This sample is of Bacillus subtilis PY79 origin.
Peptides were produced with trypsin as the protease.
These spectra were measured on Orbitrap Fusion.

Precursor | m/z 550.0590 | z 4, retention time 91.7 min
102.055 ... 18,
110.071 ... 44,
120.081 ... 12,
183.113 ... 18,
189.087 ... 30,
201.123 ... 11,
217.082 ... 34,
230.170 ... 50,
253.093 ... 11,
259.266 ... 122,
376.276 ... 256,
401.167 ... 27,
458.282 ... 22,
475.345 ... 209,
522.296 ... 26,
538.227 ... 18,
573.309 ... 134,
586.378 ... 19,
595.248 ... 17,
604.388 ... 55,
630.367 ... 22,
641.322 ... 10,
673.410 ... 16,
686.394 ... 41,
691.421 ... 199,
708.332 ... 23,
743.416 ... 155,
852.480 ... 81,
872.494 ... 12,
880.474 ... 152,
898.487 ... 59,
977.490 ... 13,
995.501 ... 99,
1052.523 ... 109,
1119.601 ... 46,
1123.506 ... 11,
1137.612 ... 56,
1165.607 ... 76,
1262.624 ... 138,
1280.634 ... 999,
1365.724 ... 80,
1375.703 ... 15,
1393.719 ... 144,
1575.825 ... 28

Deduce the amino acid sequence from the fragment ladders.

At charge 4+, a precursor m/z of 550.0590 gives a neutral mass of 2196.207 Da.

y series (read from the C-terminus; start 19.018, water plus a proton):
y1 376.276: +357.258 = K(+229.16)
y2 475.345: +99.069 = V
y3 604.388: +129.043 = E
y4 691.421: +87.033 = S
How far from the last y ion to MH+? 1505.79 = an open gap

The b ladder begins at 1.007 (a proton) and is read from the N-terminus:
b2 458.282: +457.275 = a gap, perhaps D + L/I, or E + V, or M + P, after taking off the terminal +229.16
b3 573.309: +115.027 = D
b4 686.394: +113.085 = L/I
b5 743.416: +57.022 = G
b6 880.474: +137.058 = H
b7 995.501: +115.027 = a gap consistent with D
b8 1052.523: +57.022 = G
b9 1165.607: +113.084 = L/I
b10 1280.634: +115.027 = D
b11 1393.719: +113.085 = L/I

Between the cleavages of b 1393.719 and y 691.421, by the precursor mass: 113.08 = L/I

From these steps alone: [457.275 Da]DLGH[115.027 Da]GLDLLSEVK[TMT6plex]. L = Leu or Ile.

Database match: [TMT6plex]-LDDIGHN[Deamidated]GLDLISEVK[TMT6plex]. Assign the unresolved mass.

457.275 Da is [TMT6plex]-LD, whose residues add up to 457.274.
115.027 Da is N[Deamidated], whose residues add up to 115.027.
Peptide mass: 2196.204 Da (calculated).

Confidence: firm, 99%
Peak labels: 102.055 = immonium E, 110.071 = immonium H, 183.113 = internal IS-H2O, 189.087 = internal SE-CO, 201.123 = internal IS, 217.082 = internal SE, 230.170 = tag ion, 253.093 = internal HN[Deamidated], 376.276 = y1+, 401.167 = internal DDIG, 458.282 = b2+, 475.345 = y2+, 573.309 = b3+, 586.378 = y3-H2O+, 604.388 = y3+, 673.410 = y4-H2O+, 686.394 = b4+, 691.421 = y4+, 743.416 = b5+, 852.480 = a6+, 880.474 = b6+, 977.490 = b7-H2O+, 995.501 = b7+, 1052.523 = b8+, 1137.612 = a9+, 1165.607 = b9+, 1262.624 = b10-H2O+, 1280.634 = b10+, 1365.724 = a11+, 1375.703 = b11-H2O+, 1393.719 = b11+, 1575.825 = b13-H2O+